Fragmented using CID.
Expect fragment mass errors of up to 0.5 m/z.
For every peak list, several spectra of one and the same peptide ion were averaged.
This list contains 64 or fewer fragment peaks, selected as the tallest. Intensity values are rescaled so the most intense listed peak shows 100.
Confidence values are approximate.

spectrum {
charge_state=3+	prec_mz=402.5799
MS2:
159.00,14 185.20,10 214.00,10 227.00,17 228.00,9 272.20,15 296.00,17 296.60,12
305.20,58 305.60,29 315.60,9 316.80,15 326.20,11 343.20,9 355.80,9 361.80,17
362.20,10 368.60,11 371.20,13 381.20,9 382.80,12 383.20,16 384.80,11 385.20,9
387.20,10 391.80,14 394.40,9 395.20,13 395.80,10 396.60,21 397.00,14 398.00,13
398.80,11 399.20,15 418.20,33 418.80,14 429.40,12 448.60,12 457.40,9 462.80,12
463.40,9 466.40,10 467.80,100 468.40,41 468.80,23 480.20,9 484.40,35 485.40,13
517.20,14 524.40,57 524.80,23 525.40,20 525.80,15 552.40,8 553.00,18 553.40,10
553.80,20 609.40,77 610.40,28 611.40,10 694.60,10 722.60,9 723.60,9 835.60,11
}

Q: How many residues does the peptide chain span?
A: Residue count: 11.

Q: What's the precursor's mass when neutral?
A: The value is 1204.718 Da, the product of (m/z − 1.00728) and 3.

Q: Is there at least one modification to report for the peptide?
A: No.

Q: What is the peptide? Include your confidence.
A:
1. TGLVLLPIHDK 0.99

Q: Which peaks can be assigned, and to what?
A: 159.00 is b2; 272.20 is b3; 305.20 is y5²⁺; 361.80 is y6²⁺; 371.20 is b4; 399.20 is y3; 418.20 is y7²⁺; 467.80 is y8²⁺; 484.40 is b5; 485.40 is b5+i; 524.40 is y9²⁺; 553.00 is y10²⁺; 609.40 is y5; 610.40 is y5+i; 694.60 is b7; 722.60 is y6; 835.60 is y7